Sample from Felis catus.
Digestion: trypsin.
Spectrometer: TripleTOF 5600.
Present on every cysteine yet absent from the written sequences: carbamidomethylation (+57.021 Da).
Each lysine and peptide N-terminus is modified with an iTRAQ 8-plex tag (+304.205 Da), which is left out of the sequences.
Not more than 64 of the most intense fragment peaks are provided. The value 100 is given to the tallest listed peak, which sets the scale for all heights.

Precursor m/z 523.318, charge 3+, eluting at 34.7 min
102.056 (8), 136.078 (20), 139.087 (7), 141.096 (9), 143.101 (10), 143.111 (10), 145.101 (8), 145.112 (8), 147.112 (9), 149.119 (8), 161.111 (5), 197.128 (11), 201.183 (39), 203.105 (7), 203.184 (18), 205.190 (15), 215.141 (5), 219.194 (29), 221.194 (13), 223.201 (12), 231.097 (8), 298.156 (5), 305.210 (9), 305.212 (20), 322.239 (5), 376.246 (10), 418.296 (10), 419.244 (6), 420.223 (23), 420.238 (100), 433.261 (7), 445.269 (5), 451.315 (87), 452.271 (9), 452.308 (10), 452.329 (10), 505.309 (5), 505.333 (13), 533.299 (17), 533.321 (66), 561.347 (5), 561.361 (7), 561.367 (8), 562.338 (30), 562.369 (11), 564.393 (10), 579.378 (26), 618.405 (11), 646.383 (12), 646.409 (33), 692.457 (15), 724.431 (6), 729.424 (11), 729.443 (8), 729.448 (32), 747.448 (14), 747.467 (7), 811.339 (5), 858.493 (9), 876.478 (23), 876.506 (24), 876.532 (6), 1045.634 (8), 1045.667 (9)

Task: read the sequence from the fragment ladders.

For precursor m/z 523.318 and charge 3+: neutral mass 1566.932 Da.

Beginning at water plus a proton (19.018), read the y ions from the C-terminus:
y1 451.315: +432.297 = K(+304.21)
y2 579.378: +128.063 = Q
y3 692.457: +113.079 = L/I
What is left from the last y ion to MH+: 875.48 = an unresolved gap

b ladder from the N-terminus, baseline proton = 1.007:
b1 420.238: +419.231 = D with the terminal +304.21
b2 533.321: +113.083 = L/I
b3 646.409: +113.088 = L/I
b4 747.448: +101.039 = T
b5 876.506: +129.058 = E
Subtracting water and the last b ion from MH+: 673.42 = an unresolved gap

Peptide matched to the spectrum: DLLTELQK, computed mass 1566.944 Da. The mass differences alone cannot distinguish L from I.

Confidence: very strong
Peak assignments: 102.06 imm E, 231.10 internal TE, 305.21 cleaved tag, 420.24 b(1), 451.32 y(1), 505.33 a(2), 533.32 b(2), 561.37 y(2)-H2O, 579.38 y(2), 618.41 a(3), 646.41 b(3), 692.46 y(3), 729.44 b(4)-H2O, 747.45 b(4), 858.49 b(5)-H2O, 876.51 b(5)